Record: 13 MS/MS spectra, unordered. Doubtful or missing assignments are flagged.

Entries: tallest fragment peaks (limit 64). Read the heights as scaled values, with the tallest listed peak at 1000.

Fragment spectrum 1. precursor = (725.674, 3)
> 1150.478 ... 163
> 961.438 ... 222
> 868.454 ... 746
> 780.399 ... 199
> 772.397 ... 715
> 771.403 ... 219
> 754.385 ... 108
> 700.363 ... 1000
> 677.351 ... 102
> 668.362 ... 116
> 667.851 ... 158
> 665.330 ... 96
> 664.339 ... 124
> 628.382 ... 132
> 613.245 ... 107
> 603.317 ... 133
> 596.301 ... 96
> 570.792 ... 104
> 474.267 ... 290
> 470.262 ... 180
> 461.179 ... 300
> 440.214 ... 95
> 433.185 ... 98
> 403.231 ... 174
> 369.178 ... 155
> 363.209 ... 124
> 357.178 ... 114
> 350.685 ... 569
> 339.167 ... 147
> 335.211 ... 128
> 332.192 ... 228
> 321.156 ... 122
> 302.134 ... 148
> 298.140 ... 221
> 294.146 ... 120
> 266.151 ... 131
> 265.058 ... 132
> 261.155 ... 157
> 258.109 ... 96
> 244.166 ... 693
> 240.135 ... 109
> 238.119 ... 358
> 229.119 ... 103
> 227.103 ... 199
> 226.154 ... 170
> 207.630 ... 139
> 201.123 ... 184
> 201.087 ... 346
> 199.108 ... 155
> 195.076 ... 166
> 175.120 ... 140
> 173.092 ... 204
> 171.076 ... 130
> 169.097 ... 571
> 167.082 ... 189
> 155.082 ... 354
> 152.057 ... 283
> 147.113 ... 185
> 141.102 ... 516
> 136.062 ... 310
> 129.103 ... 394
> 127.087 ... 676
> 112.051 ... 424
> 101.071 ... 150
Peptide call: AETPS[Phospho]PVSTPASTPAPEAAAGGK with an M+1 precursor (0.45); else AETPSPVSTPAST[Phospho]PAPEAAAGGK with an M+1 precursor (0.20); else AETPSPVSTPAS[Phospho]TPAPEAAAGGK with an M+1 precursor (0.15); else AETPSPVST[Phospho]PASTPAPEAAAGGK with an M+1 precursor (0.15)
Too few site-determining ions to place the modification firmly.
Identified fragments, taking the likeliest candidate: 129.103 = y1-H2O | 147.113 = y1 | 173.092 = a2 | 201.087 = b2 | 261.155 = y3 | 266.151 = PAP internal | 298.140 = APE internal | 302.134 = b3 | 332.192 = y4 | 350.685 = y8(2+) | 357.178 = STPA internal | 369.178 = APEA internal | 403.231 = y5 | 440.214 = PEAAA internal | 461.179 = PS[Phospho]PV internal | 474.267 = y6 | 603.317 = y7 | 700.363 = y8 | 771.403 = y9 | 868.454 = y10

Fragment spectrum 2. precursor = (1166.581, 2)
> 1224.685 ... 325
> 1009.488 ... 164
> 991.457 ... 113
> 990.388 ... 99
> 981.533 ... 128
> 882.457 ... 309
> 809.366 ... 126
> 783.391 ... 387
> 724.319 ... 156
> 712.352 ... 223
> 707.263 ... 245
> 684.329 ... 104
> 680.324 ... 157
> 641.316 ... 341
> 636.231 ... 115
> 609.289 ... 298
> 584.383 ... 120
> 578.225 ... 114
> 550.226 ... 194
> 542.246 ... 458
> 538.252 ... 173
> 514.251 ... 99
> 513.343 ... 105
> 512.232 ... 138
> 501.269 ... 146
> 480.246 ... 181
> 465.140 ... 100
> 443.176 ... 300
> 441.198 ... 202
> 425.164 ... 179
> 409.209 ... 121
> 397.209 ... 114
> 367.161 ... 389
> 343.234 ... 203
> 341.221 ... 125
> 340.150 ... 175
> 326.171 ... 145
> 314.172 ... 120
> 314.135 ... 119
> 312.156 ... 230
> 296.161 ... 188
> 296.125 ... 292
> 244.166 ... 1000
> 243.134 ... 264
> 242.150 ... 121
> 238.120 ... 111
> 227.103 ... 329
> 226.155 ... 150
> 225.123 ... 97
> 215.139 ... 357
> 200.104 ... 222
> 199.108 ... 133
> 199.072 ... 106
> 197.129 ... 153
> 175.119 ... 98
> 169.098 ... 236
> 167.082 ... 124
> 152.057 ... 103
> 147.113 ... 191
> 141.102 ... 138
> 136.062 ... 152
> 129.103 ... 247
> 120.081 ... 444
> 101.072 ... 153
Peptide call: APS[Phospho]ELEAETVPESEVVAAVVPK with an M+1 precursor (0.90)
Identified fragments: 129.103 = y1-H2O | 141.102 = a2 | 147.113 = y1 | 169.098 = b2 | 226.155 = y2-H2O | 238.120 = b3-H3PO4 | 242.150 = VAA internal | 244.166 = y2 | 296.125 = PES-H2O internal | 296.161 = LEA-H2O internal | 314.135 = PES internal | 314.172 = LEA internal | 326.171 = VPE internal | 341.221 = VVAA internal | 343.234 = y3 | 367.161 = b4-H3PO4 | 443.176 = PESE internal | 465.140 = b4 | 480.246 = b5-H3PO4 | 513.343 = y5 | 542.246 = PESEV internal | 550.226 = a5 | 578.225 = b5 | 584.383 = y6 | 609.289 = b6-H3PO4 | 636.231 = PS[Phospho]ELE internal | 641.316 = PESEVV internal | 680.324 = b7-H3PO4 | 707.263 = b6 | 809.366 = b8-H3PO4 | 990.388 = b9-H2O | 1009.488 = b10-H3PO4 | 1224.685 = y12

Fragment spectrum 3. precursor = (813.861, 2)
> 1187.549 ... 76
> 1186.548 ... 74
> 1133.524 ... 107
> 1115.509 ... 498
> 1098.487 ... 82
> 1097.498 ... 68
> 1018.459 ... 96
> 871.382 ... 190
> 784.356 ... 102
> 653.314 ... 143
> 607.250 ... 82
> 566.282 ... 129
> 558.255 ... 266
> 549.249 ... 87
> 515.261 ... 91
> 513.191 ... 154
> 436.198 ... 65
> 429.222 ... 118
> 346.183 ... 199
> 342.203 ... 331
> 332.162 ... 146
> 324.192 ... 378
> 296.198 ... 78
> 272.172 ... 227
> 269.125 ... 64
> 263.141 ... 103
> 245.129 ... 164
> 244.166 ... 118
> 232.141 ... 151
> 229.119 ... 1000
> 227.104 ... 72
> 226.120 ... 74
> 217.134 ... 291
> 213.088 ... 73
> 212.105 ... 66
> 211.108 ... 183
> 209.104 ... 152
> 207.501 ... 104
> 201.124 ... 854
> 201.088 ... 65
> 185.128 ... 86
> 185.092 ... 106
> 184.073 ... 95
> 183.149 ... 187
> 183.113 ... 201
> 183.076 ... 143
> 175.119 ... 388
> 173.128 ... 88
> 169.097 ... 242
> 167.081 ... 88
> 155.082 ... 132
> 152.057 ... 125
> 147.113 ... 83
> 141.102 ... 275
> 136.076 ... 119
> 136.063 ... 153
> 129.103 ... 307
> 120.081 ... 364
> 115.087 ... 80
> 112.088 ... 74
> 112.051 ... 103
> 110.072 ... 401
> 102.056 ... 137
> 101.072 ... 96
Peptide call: EVLAPFSMSHT[Phospho]NGR with an M+1 precursor (0.95); else EVLAPFSMS[Phospho]HTNGR with an M+1 precursor (0.05)
Too few site-determining ions to place the modification firmly.
Identified fragments, taking the likeliest candidate: 102.056 = a1 | 110.072 = H immonium | 112.088 = R-NH3 immonium | 120.081 = F immonium | 141.102 = AP-CO internal | 169.097 = AP internal | 175.119 = y1 | 185.128 = LA internal | 201.124 = a2 | 211.108 = b2-H2O | 217.134 = PF-CO internal | 229.119 = b2 | 232.141 = y2 | 245.129 = PF internal | 324.192 = b3-H2O | 332.162 = PFS internal | 342.203 = b3 | 346.183 = y3 | 429.222 = y4-H3PO4 | 436.198 = y8-H3PO4(2+) | 558.255 = y10-H3PO4(2+) | 566.282 = y5-H3PO4 | 607.250 = y10(2+) | 653.314 = y6-H3PO4 | 784.356 = y7-H3PO4 | 871.382 = y8-H3PO4 | 1018.459 = y9-H3PO4 | 1115.509 = y10-H3PO4 | 1186.548 = y11-H3PO4 | 1187.549 = y11-H3PO4 M+1

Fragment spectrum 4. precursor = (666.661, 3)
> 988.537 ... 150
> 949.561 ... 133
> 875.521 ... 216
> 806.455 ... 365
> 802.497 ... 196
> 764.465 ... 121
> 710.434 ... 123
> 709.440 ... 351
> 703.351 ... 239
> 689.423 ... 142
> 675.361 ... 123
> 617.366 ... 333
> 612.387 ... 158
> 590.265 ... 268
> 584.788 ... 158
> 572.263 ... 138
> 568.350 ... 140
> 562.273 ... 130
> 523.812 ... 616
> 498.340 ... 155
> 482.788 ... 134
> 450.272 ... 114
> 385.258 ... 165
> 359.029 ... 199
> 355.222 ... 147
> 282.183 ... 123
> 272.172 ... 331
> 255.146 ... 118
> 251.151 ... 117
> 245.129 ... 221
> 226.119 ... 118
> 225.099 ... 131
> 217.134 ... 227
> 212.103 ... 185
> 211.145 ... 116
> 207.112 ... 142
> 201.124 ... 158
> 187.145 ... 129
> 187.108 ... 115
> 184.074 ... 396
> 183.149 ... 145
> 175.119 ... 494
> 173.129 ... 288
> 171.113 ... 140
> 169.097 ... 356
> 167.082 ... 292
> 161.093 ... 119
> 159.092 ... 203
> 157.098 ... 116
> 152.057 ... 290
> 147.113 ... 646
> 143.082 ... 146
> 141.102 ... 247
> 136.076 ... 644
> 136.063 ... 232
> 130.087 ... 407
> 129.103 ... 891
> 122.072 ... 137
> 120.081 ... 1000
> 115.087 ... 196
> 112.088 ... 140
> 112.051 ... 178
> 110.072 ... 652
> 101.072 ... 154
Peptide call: LDHSHIYASPS[Phospho]PNILPR with an M+1 precursor (0.50); else LDHSHIYAS[Phospho]PSPNILPR with an M+1 precursor (0.45)
Too few site-determining ions to place the modification firmly.
Identified fragments, taking the likeliest candidate: 110.072 = H immonium | 112.088 = R-NH3 immonium | 136.076 = Y immonium | 175.119 = y1 | 201.124 = a2 | 255.146 = y2-NH3 | 272.172 = y2 | 355.222 = y6(2+) | 385.258 = y3 | 498.340 = y4 | 562.273 = a5 | 572.263 = b5-H2O | 590.265 = b5 | 612.387 = y5 | 675.361 = a6 | 703.351 = b6 | 709.440 = y6 | 875.521 = y8-H3PO4

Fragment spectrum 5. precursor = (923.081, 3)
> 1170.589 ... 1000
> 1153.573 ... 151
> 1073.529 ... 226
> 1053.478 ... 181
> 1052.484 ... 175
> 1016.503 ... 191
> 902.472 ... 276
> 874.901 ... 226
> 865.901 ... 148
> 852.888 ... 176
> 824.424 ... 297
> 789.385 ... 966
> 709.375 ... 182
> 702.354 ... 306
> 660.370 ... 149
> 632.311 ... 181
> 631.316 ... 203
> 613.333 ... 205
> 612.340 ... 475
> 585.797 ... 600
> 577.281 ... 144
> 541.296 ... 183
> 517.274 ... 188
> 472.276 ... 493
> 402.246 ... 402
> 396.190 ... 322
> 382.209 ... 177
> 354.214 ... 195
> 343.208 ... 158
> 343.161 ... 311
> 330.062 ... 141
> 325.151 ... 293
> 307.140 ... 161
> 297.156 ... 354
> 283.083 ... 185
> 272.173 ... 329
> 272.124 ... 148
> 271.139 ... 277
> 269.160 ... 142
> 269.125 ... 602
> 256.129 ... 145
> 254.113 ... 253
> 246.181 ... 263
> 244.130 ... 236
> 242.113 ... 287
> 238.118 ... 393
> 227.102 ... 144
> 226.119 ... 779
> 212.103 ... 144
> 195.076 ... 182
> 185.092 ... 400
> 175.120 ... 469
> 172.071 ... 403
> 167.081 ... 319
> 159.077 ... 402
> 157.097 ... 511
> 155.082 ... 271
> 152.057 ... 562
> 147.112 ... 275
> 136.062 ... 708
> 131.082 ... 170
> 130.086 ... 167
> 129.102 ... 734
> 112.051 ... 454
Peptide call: SATTASTNGANGASAS[Phospho]PAPGNLSANDNIR (0.30); else SATTAS[Phospho]TNGANGASASPAPGNLSANDNIR (0.20); else SATTAST[Phospho]NGANGASASPAPGNLSANDNIR (0.10); else SAT[Phospho]TASTNGANGASASPAPGNLSANDNIR (0.10)
Too few site-determining ions to place the modification firmly.
Identified fragments, taking the likeliest candidate: 131.082 = a2 | 159.077 = b2 | 175.120 = y1 | 226.119 = APG internal | 242.113 = b3-H2O | 269.125 = PGN internal | 343.161 = b4-H2O | 382.209 = PGNL internal | 402.246 = y3 | 517.274 = y4 | 577.281 = y11-NH3(2+) | 585.797 = y11(2+) | 631.316 = y5 | 702.354 = y6 | 789.385 = y7 | 902.472 = y8 | 1073.529 = y10 | 1170.589 = y11

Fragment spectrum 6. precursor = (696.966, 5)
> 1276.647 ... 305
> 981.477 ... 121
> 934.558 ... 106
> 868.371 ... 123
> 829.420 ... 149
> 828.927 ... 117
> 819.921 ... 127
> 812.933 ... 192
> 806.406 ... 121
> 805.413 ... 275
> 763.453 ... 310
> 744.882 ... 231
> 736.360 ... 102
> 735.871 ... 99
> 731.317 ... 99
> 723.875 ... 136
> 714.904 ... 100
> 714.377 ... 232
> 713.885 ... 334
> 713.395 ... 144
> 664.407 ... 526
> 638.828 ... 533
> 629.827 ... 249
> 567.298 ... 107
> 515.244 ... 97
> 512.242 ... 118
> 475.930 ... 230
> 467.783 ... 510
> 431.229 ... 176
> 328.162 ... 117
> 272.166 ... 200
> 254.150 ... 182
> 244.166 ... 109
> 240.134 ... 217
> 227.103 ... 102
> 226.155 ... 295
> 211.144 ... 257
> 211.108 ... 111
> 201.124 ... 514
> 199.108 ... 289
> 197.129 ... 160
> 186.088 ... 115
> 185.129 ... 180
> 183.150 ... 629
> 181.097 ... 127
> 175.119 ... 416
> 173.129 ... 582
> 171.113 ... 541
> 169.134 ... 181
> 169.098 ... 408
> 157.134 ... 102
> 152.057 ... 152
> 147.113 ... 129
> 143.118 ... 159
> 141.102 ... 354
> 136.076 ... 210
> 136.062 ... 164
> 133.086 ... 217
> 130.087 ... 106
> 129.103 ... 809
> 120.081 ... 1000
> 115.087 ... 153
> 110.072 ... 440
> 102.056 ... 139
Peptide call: no confident match

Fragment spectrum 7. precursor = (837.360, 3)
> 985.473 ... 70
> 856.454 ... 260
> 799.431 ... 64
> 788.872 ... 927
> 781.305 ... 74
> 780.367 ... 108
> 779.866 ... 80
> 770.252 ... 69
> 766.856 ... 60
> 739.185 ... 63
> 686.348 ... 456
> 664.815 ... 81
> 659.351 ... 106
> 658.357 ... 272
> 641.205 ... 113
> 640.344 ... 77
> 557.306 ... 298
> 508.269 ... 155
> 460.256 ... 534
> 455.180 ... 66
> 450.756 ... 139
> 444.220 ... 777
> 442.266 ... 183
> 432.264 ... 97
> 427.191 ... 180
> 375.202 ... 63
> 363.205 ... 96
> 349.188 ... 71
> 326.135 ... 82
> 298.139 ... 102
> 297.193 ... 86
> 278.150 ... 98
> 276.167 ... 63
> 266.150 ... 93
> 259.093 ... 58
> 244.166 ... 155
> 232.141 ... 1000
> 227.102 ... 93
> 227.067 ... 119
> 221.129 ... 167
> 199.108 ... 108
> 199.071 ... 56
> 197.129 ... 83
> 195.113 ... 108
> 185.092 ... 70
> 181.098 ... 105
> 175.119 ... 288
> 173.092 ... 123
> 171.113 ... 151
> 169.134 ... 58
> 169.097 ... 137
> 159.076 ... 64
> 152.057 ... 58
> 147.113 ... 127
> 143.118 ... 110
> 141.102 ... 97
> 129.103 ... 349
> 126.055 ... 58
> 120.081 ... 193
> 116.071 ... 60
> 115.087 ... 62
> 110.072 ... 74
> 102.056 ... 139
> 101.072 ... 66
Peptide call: PTPPPPAPES[Phospho]DDDEEGIEIPDGR (0.85)
Identified fragments: 102.056 = E immonium | 141.102 = PA-CO internal | 169.097 = PA internal | 171.113 = a2 | 175.119 = y1 | 181.098 = b2-H2O | 195.113 = PP internal | 199.108 = b2 | 227.102 = PE internal | 232.141 = y2 | 259.093 = EE internal | 266.150 = PPA internal | 278.150 = b3-H2O | 298.139 = APE internal | 363.205 = PPPA internal | 375.202 = b4-H2O | 427.191 = y4-NH3 | 444.220 = y4 | 460.256 = PPPPA internal | 557.306 = y5 | 640.344 = b7-H2O | 658.357 = b7 | 686.348 = y6 | 739.185 = PES[Phospho]DDD internal | 799.431 = y7 | 856.454 = y8

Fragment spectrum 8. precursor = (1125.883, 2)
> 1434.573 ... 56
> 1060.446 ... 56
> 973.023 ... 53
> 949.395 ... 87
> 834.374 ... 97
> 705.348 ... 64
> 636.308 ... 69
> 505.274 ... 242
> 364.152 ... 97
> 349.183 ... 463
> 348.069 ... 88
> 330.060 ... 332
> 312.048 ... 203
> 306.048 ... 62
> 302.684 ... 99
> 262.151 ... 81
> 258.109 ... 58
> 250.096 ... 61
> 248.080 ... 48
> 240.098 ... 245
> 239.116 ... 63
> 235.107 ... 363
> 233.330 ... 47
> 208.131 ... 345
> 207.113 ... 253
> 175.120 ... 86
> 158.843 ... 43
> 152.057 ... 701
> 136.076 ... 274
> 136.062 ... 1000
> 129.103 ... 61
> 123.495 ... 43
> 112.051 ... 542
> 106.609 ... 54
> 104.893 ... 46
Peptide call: YAEQQGS[Phospho]DDEDES[Phospho]MGVSSR with an M+1 precursor (0.98)
Identified fragments: 136.076 = Y immonium | 175.120 = y1 | 207.113 = a2 | 235.107 = b2 | 262.151 = y2 | 349.183 = y3 | 364.152 = b3 | 505.274 = y5 | 636.308 = y6 | 705.348 = y7-H3PO4 | 834.374 = y8-H3PO4 | 949.395 = y9-H3PO4

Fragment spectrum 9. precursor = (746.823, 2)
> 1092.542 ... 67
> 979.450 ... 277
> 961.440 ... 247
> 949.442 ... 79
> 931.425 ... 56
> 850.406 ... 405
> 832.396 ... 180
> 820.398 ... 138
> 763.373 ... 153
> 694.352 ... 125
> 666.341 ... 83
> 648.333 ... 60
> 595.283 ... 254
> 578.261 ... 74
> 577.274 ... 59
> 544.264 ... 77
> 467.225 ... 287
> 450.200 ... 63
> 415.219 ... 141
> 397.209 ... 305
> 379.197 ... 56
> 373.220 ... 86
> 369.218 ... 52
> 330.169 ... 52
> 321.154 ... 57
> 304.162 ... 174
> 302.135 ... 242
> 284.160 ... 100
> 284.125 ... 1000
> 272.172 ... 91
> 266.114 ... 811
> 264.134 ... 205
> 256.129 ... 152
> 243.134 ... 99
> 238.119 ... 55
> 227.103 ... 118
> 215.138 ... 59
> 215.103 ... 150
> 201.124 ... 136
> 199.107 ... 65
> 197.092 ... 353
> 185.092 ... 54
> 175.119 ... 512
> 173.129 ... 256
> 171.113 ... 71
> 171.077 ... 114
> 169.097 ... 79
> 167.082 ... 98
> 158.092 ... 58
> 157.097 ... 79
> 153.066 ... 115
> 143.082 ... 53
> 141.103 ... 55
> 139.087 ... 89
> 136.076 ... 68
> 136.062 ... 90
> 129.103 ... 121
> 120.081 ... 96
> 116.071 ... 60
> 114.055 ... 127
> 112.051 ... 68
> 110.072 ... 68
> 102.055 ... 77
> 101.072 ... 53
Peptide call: SPPLS[Phospho]GSMPADTPR (0.35); else S[Phospho]PPLSGSMPADTPR (0.35)
Too few site-determining ions to place the modification firmly.
Identified fragments, taking the likeliest candidate: 157.097 = a2 | 158.092 = y1-NH3 | 167.082 = b2-H2O | 175.119 = y1 | 185.092 = b2 | 264.134 = b3-H2O | 272.172 = y2 | 373.220 = y3 | 931.425 = y9

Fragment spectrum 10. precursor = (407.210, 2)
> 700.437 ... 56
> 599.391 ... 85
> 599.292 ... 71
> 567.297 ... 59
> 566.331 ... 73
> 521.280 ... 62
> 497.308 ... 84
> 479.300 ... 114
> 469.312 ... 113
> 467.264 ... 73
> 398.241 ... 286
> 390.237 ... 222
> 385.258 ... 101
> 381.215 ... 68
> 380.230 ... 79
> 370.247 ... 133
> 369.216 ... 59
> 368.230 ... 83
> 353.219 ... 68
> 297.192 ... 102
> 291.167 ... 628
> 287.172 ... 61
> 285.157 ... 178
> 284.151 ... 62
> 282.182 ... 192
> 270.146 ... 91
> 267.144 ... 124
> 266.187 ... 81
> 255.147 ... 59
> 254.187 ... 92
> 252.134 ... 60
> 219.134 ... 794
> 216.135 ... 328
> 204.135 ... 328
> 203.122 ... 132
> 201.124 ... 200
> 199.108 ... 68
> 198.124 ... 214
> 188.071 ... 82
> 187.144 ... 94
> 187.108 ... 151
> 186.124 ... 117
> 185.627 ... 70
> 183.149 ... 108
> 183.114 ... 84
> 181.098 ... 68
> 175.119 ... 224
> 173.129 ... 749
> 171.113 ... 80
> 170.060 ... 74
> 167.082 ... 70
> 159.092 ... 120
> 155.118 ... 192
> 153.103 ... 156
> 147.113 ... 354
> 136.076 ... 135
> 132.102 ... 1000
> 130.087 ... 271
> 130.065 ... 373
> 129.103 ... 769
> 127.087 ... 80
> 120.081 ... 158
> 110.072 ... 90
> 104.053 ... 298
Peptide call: KSS[Phospho]IVSI (0.95)
Identified fragments: 132.102 = y1 | 198.124 = b2-H2O | 199.108 = b2-NH3 | 201.124 = y2-H2O | 216.135 = b2 | 219.134 = y2 | 285.157 = b3-H3PO4 | 398.241 = b4-H3PO4 | 497.308 = b5-H3PO4

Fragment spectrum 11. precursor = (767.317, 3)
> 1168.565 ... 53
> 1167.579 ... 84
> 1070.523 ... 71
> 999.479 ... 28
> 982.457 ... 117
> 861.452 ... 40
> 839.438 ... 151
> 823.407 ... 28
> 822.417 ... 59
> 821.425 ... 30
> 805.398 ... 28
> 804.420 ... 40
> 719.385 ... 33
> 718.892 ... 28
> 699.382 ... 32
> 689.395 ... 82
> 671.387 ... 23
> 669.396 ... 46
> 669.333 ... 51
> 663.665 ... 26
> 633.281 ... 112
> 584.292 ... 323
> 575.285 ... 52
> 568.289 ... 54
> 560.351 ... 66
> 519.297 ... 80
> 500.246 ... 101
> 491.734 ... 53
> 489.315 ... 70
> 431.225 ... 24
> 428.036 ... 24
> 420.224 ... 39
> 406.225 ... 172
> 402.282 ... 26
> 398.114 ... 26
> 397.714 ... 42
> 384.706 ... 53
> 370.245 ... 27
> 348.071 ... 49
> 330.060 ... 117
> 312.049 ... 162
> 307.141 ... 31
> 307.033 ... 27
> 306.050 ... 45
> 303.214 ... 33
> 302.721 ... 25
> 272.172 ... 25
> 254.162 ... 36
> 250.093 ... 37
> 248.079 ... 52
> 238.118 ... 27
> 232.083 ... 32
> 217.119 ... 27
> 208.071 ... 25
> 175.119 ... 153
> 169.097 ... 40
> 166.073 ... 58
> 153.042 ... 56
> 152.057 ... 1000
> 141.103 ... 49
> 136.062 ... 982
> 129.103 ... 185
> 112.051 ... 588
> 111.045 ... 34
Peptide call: KLQNTNS[Phospho]APAS[Phospho]S[Phospho]GDEASVKR (0.95)
Identified fragments: 175.119 = y1 | 303.214 = y2 | 370.245 = b3 | 384.706 = b7-H3PO4(2+) | 402.282 = y3 | 420.224 = b8-H3PO4(2+) | 431.225 = y8(2+) | 489.315 = y4 | 560.351 = y5 | 633.281 = y12-H3PO4(2+) | 671.387 = y6-H2O | 689.395 = y6 | 699.382 = b6 | 804.420 = y7 | 839.438 = b8-H3PO4

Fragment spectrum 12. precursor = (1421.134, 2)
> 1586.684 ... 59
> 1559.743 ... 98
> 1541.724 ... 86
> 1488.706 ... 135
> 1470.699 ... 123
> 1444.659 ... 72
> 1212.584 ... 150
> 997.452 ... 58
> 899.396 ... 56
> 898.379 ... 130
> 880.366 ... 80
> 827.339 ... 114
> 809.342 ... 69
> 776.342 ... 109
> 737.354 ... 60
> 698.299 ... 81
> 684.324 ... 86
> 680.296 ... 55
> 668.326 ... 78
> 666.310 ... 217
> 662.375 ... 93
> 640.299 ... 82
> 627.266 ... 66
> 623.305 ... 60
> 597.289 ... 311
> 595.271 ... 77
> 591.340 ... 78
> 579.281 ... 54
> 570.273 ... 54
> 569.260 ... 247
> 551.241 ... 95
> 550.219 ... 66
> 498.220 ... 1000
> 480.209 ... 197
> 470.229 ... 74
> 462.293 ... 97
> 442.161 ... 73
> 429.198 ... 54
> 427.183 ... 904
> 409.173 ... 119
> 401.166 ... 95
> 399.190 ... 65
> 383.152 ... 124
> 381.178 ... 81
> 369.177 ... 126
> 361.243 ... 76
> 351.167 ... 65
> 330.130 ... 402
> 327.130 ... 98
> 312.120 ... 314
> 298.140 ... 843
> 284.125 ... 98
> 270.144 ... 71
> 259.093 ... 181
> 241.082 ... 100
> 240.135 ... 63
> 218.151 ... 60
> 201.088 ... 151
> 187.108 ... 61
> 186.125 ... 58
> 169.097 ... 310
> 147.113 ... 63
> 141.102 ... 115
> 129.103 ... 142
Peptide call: EEAAPAEEAVSVAPEAETTS[Phospho]EAETTLK with an M+1 precursor (0.45); else EEAAPAEEAVSVAPEAETT[Phospho]SEAETTLK with an M+1 precursor (0.30); else EEAAPAEEAVSVAPEAET[Phospho]TSEAETTLK with an M+1 precursor (0.25)
Too few site-determining ions to place the modification firmly.
Identified fragments, taking the likeliest candidate: 129.103 = y1-H2O | 141.102 = AP-CO internal | 147.113 = y1 | 169.097 = AP internal | 187.108 = VS internal | 201.088 = EA internal | 240.135 = AAP internal | 241.082 = b2-H2O | 259.093 = b2 | 298.140 = PAE internal | 312.120 = b3-H2O | 330.130 = b3 | 361.243 = y3 | 369.177 = EAAP internal | 383.152 = b4-H2O | 401.166 = b4 | 427.183 = PAEE internal | 429.198 = EEAV internal | 462.293 = y4 | 480.209 = b5-H2O | 498.220 = b5 | 551.241 = b6-H2O | 569.260 = b6 | 591.340 = y5 | 597.289 = PAEEAV internal | 662.375 = y6 | 680.296 = b7-H2O | 698.299 = b7 | 827.339 = b8 | 880.366 = b9-H2O | 898.379 = b9 | 997.452 = b10 | 1488.706 = y14-H3PO4 | 1559.743 = y15-H3PO4 | 1586.684 = y14

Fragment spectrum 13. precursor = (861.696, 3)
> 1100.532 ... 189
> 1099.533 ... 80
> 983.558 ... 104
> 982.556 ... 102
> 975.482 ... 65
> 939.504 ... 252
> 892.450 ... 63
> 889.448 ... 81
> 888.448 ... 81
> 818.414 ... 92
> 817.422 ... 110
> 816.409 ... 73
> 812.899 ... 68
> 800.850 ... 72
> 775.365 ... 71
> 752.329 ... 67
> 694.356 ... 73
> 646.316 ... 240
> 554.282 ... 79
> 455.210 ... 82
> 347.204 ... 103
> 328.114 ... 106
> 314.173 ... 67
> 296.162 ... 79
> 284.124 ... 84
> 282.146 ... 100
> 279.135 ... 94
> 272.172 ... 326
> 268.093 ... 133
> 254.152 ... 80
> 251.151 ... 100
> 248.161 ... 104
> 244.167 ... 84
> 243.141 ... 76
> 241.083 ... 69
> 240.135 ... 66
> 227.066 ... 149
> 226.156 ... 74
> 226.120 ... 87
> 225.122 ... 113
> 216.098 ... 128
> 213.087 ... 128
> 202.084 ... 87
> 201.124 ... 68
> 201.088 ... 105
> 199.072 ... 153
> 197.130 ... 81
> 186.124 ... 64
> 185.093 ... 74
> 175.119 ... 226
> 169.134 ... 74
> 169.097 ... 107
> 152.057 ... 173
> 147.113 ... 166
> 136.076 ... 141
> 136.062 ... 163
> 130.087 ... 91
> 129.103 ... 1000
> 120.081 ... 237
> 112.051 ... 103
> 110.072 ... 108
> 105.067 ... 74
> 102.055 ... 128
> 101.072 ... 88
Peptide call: SQSEQAIAS[Phospho]PHDEM[Oxidation]SLEPSDTAR with an M+1 precursor (0.75); else SQS[Phospho]EQAIASPHDEM[Oxidation]SLEPSDTAR with an M+1 precursor (0.10)
Too few site-determining ions to place the modification firmly.
Identified fragments, taking the likeliest candidate: 101.072 = Q immonium | 102.055 = E immonium | 110.072 = H immonium | 175.119 = y1 | 199.072 = b2-NH3 | 216.098 = b2 | 347.204 = y3 | 646.316 = y6 | 752.329 = y13(2+) | 775.365 = y7 | 800.850 = y14(2+) | 888.448 = y8 | 889.448 = y8 M+1 | 975.482 = y9

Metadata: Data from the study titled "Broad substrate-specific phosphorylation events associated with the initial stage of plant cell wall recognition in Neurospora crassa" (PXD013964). Sampled organism(s): Neurospora crassa. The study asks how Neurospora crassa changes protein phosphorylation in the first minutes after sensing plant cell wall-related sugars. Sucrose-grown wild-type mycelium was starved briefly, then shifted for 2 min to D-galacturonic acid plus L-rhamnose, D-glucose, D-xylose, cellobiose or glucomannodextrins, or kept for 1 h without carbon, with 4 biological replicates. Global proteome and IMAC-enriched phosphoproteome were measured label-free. The proteins underwent trypsin digestion. Spectra from Q Exactive.